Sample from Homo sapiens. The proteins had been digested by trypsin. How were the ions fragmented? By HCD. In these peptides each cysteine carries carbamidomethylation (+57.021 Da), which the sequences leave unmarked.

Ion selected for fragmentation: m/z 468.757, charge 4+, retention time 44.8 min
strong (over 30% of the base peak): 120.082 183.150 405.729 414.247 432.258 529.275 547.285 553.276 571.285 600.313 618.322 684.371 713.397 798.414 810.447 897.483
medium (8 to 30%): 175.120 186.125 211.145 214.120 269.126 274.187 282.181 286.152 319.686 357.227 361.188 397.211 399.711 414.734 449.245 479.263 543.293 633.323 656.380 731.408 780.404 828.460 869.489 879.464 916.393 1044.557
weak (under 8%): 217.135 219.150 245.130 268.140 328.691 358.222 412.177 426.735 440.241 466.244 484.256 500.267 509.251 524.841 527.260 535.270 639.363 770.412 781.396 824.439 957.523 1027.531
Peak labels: 175.120: y1 +R | 274.187: y2 +V | 432.258: y4 +GT | 547.285: y5 +D | 618.322: y6 +A | 731.408: y7 +L | 828.460: y8 +P | 414.734: y8++ | 286.152: b2 +ER | 484.256: b4 +PT | 571.285: b5 +S | 684.371: b6 +L | 798.414: b7 +N | 399.711: b7++ | 897.483: b8 +V | 449.245: b8++ | 1044.557: b9 +F | 357.227: y3-H2O | 414.247: y4-H2O | 529.275: y5-H2O | 600.313: y6-H2O | 713.397: y7-H2O | 810.447: y8-H2O | 405.729: y8-H2O++ | 957.523: y9-H2O | 479.263: y9-H2O++ | 268.140: b2-H2O | 269.126: b2-NH3 | 466.244: b4-H2O | 553.276: b5-H2O | 780.404: b7-H2O | 879.464: b8-H2O | 440.241: b8-H2O++ | 1027.531: b9-NH3 | 543.293: a5 | 869.489: a8 | 183.150: internal PL-CO | 186.125: internal NV-CO | 211.145: internal PL | 214.120: internal NV | 217.135: internal FP-CO | 245.130: internal FP | 282.181: internal PLA | 361.188: internal NVF | 397.211: internal PLAD | 120.082: imm. F
Potential peptides: {"ERPTSLNVFPLADGTVR": "near certain, 99%"}
Matched intensity: 91%
Bond coverage: 13 of 16
Taxon: Homo sapiens
Stretches of unproven order: E1-R2, P3-T4, G14-T15